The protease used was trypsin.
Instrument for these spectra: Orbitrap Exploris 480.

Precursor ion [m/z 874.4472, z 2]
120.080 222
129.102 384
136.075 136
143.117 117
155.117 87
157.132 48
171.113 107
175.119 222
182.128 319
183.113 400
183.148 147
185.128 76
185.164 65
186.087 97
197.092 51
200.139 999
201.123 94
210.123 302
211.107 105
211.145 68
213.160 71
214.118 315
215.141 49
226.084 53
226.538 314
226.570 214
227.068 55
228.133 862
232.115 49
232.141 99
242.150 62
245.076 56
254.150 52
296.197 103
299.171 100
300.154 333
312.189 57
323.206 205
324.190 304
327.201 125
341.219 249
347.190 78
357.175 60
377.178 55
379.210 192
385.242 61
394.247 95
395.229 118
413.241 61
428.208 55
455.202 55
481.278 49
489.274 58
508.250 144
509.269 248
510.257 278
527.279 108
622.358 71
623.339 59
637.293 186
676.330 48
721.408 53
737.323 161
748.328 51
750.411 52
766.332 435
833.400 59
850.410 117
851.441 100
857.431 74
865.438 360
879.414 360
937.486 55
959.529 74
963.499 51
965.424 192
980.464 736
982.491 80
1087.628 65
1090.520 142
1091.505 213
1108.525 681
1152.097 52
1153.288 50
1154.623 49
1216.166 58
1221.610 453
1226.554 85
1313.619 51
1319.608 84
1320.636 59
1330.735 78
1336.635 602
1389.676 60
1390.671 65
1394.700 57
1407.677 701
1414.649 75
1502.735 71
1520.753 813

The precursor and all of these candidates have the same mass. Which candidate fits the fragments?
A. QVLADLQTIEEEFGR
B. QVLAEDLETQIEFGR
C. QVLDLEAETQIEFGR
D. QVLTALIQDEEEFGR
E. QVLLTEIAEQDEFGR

Answer: A

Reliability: confident, 99%
Labelled peaks: 120.080 imm F, 157.132 LA-CO internal, 175.119 y1, 185.128 LA internal, 185.164 VL-CO internal, 200.139 a2, 210.123 b2-H2O, 211.107 b2-NH3, 213.160 VL internal, 215.141 TI internal, 228.133 b2, 232.141 y2, 242.150 LQ internal, 300.154 LAD internal, 323.206 b3-H2O, 324.190 b3-NH3, 341.219 b3, 357.175 DLQ internal, 379.210 y3, 394.247 b4-H2O, 395.229 b4-NH3, 413.241 LADL internal, 508.250 y4, 509.269 b5-H2O, 510.257 b5-NH3, 527.279 b5, 622.358 b6-H2O, 623.339 b6-NH3, 637.293 y5, 748.328 y6-H2O, 750.411 b7-H2O, 766.332 y6, 865.438 precursor-H2O++, 879.414 y7, 980.464 y8, 1090.520 y9-H2O, 1091.505 y9-NH3, 1108.525 y9, 1221.610 y10, 1319.608 y11-NH3, 1336.635 y11, 1389.676 y12-H2O, 1390.671 y12-H2O M+1, 1407.677 y12, 1502.735 y13-H2O, 1520.753 y13